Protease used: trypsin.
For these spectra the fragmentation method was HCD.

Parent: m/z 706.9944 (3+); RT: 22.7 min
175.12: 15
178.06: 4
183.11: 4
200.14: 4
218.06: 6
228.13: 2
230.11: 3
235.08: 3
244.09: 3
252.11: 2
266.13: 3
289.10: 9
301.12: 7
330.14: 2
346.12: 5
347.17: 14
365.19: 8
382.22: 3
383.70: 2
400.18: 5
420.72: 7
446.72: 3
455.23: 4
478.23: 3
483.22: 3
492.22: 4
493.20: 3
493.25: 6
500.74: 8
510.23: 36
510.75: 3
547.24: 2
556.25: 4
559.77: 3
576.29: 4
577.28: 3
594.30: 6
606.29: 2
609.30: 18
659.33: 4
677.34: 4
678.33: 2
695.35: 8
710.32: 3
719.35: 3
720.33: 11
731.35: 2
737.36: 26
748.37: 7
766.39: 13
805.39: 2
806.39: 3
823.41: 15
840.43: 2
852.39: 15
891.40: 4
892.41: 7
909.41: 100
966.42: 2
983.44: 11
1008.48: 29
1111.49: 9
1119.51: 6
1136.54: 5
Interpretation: LNHQTTAGC(+57.02)QVGDQVYGDR
Confidence in the match: confident
Molecular formula: C86H135N29O32S; Monoisotopic mass: 2117.9549 Da; Intensity explained: 86%; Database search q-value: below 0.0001; Observed mass: 2117.961 Da; Residues the ladder does not order: L1-N2, G17-D18
Ions assigned:
m/z 175.12: y1
m/z 347.17: y3
m/z 510.23: y4
m/z 609.30: y5
m/z 737.36: y6
m/z 852.39: y7
m/z 909.41: y8
m/z 1008.48: y9
m/z 1136.54: y10
m/z 228.13: b2
m/z 365.19: b3
m/z 493.25: b4
m/z 594.30: b5
m/z 695.35: b6
m/z 766.39: b7
m/z 383.70: b7(2+)
m/z 823.41: b8
m/z 983.44: b9
m/z 492.22: b9(2+)
m/z 1111.49: b10
m/z 556.25: b10(2+)
m/z 330.14: y3-NH3
m/z 719.35: y6-H2O
m/z 720.33: y6-NH3
m/z 891.40: y8-H2O
m/z 1119.51: y10-NH3
m/z 559.77: y10-H2O(2+)
m/z 576.29: b5-H2O
m/z 577.28: b5-NH3
m/z 677.34: b6-H2O
m/z 748.37: b7-H2O
m/z 805.39: b8-H2O
m/z 483.22: b9-H2O(2+)
m/z 547.24: b10-H2O(2+)
m/z 200.14: a2
m/z 218.06: internal GC(+57.02)
m/z 230.11: internal QT
m/z 244.09: internal DQ
m/z 252.11: internal NH
m/z 266.13: internal HQ
m/z 289.10: internal C(+57.02)Q
m/z 301.12: internal GDQ
m/z 346.12: internal GC(+57.02)Q
m/z 400.18: internal QVGD